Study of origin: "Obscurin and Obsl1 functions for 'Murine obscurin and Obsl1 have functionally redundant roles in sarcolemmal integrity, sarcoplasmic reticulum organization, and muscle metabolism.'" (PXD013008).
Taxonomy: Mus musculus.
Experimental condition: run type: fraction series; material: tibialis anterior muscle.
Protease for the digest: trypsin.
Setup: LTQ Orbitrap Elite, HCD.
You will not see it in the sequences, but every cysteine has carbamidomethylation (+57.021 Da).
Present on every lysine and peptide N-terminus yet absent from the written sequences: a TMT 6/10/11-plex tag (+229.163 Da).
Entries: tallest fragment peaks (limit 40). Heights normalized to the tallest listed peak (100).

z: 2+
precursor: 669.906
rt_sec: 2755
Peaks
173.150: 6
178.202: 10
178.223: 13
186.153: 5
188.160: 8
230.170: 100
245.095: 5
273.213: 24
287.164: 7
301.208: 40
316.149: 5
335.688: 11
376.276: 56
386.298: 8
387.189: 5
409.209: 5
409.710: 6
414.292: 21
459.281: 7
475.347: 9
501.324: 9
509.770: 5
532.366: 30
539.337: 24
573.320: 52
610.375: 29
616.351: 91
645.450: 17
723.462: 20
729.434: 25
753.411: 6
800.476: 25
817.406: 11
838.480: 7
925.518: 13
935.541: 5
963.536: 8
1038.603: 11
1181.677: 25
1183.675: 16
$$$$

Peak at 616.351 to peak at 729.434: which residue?
Subtraction gives 113.083, which matches the residue mass of leucine or isoleucine (L/I) (113.084).

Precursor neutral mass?
Applying (m/z − 1.00728) × 2 yields 1337.797 Da.

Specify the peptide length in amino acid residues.
8 residues.

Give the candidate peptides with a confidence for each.
ALSDIAYK 0.99

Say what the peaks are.
whole tag at 230.170, a_1 at 273.213, b_1 at 301.208, internal LSD at 316.149, y_1 at 376.276, a_2 at 386.298, internal SDIA at 387.189, b_2 at 414.292, b_3 at 501.324, y_2 at 539.337, y_3 at 610.375, b_4 at 616.351, y_4 at 723.462, b_5 at 729.434, b_6 at 800.476, y_5 at 838.480, y_6 at 925.518, a_7 at 935.541, b_7 at 963.536, y_7 at 1038.603
Looks chimeric with: TQNPM(+15.99)VTGTSVLGVK, charge 3, m/z 669.38; its peaks: y_2 at 475.347, y_3 at 532.366, b_3 at 573.320, y_4 at 645.450, b_5 at 817.406